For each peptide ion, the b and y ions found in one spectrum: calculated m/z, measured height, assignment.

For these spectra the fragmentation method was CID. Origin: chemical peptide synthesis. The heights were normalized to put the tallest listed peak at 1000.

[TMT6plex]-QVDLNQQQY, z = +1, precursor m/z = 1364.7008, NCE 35
peak 457.297 / 90 "b2"
peak 572.324 / 650 "b3"
peak 685.408 / 230 "b4"
peak 793.384 / 10 "y6"
peak 799.451 / 370 "b5"
peak 908.411 / 20 "y7"
peak 927.510 / 560 "b6"
peak 1007.479 / 30 "y8"
peak 1055.568 / 700 "b7"
peak 1183.627 / 1000 "b8"

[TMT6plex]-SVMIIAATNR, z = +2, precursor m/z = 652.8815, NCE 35
peak 289.162 / 180 "y2"
peak 317.202 / 510 "b1"
peak 323.188 / 10 "y6++"
peak 390.210 / 80 "y3"
peak 416.271 / 470 "b2"
peak 445.250 / 20 "y8++"
peak 461.247 / 160 "y4"
peak 494.784 / 70 "y9++"
peak 532.284 / 340 "y5"
peak 547.311 / 1000 "b3"
peak 645.368 / 440 "y6"
peak 660.395 / 930 "b4"
peak 758.452 / 480 "y7"
peak 773.479 / 890 "b5"
peak 844.516 / 760 "b6"
peak 889.492 / 890 "y8"
peak 915.553 / 510 "b7"
peak 988.561 / 480 "y9"
peak 1016.601 / 140 "b8"
peak 1130.644 / 170 "b9"

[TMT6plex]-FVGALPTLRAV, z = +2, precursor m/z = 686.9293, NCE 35
peak 328.708 / 40 "y6++"
peak 345.224 / 30 "y3"
peak 377.239 / 570 "b1"
peak 449.279 / 60 "y9++"
peak 458.309 / 50 "y4"
peak 476.307 / 360 "b2"
peak 533.328 / 210 "b3"
peak 559.356 / 20 "y5"
peak 592.871 / 440 "b9++"
peak 604.366 / 550 "b4"
peak 628.390 / 140 "b10++"
peak 656.409 / 480 "y6"
peak 717.450 / 1000 "b5"
peak 769.493 / 170 "y7"
peak 840.530 / 120 "y8"
peak 897.552 / 860 "y9"
peak 915.550 / 140 "b7"
peak 996.620 / 590 "y10"
peak 1028.634 / 60 "b8"

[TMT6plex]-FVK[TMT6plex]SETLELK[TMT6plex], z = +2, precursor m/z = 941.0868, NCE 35
peak 376.276 / 500 "y1"
peak 377.239 / 90 "b1"
peak 476.307 / 60 "b2"
peak 489.360 / 670 "y2"
peak 524.808 / 30 "y7++"
peak 525.323 / 70 "b5++"
peak 618.402 / 230 "y3"
peak 632.389 / 40 "b7++"
peak 696.911 / 190 "b8++"
peak 703.437 / 140 "y8++"
peak 731.486 / 120 "y4"
peak 753.453 / 340 "b9++"
peak 832.534 / 400 "y5"
peak 833.565 / 1000 "b3"
peak 920.597 / 260 "b4"
peak 961.577 / 40 "y6"
peak 1048.609 / 460 "y7"
peak 1049.640 / 380 "b5"
peak 1150.687 / 160 "b6"
peak 1263.771 / 190 "b7"
peak 1392.814 / 890 "b8"
peak 1405.867 / 510 "y8"
peak 1504.935 / 310 "y9"
peak 1505.898 / 720 "b9"

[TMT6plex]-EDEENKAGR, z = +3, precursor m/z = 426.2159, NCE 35
peak 175.119 / 167 "y1"
peak 216.140 / 56 "y4++"
peak 232.140 / 208 "y2"
peak 273.161 / 708 "y5++"
peak 303.178 / 1000 "y3"
peak 337.683 / 181 "y6++"
peak 359.213 / 139 "b1"
peak 402.204 / 917 "y7++"
peak 431.272 / 83 "y4"
peak 459.717 / 97 "y8++"
peak 474.240 / 944 "b2"
peak 487.735 / 111 "b6++"
peak 523.254 / 42 "b7++"
peak 545.315 / 236 "y5"
peak 551.764 / 208 "b8++"
peak 603.282 / 597 "b3"
peak 674.358 / 14 "y6"
peak 732.325 / 611 "b4"
peak 846.368 / 236 "b5"

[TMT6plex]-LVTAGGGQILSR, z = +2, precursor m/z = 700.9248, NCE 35
peak 262.151 / 20 "y2"
peak 343.254 / 640 "b1"
peak 375.235 / 40 "y3"
peak 442.323 / 420 "b2"
peak 488.319 / 30 "y4"
peak 543.370 / 280 "b3"
peak 614.407 / 230 "b4"
peak 616.378 / 20 "y5"
peak 671.429 / 130 "b5"
peak 673.399 / 100 "y6"
peak 728.450 / 70 "b6"
peak 730.421 / 120 "y7"
peak 785.472 / 60 "b7"
peak 787.442 / 470 "y8"
peak 858.479 / 410 "y9"
peak 913.530 / 340 "b8"
peak 959.527 / 1000 "y10"
peak 1026.615 / 240 "b9"
peak 1058.595 / 790 "y11"
peak 1139.699 / 130 "b10"
peak 1226.731 / 110 "b11"

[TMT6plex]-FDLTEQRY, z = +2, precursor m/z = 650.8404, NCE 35
peak 338.182 / 18 "y2"
peak 377.239 / 182 "b1"
peak 466.241 / 1000 "y3"
peak 492.266 / 873 "b2"
peak 560.303 / 382 "b7++"
peak 595.283 / 36 "y4"
peak 605.350 / 146 "b3"
peak 696.331 / 55 "y5"
peak 706.397 / 200 "b4"
peak 809.415 / 691 "y6"
peak 835.440 / 909 "b5"
peak 924.442 / 273 "y7"
peak 963.498 / 127 "b6"

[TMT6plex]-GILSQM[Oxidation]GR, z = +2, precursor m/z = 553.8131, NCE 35
peak 175.119 / 60 "y1"
peak 232.140 / 60 "y2"
peak 287.192 / 150 "b1"
peak 379.176 / 20 "y3"
peak 400.276 / 330 "b2"
peak 507.234 / 50 "y4"
peak 513.360 / 1000 "b3"
peak 594.266 / 110 "y5"
peak 600.392 / 200 "b4"
peak 707.350 / 220 "y6"
peak 728.450 / 500 "b5"
peak 820.435 / 50 "y7"
peak 875.486 / 140 "b6"
peak 932.507 / 120 "b7"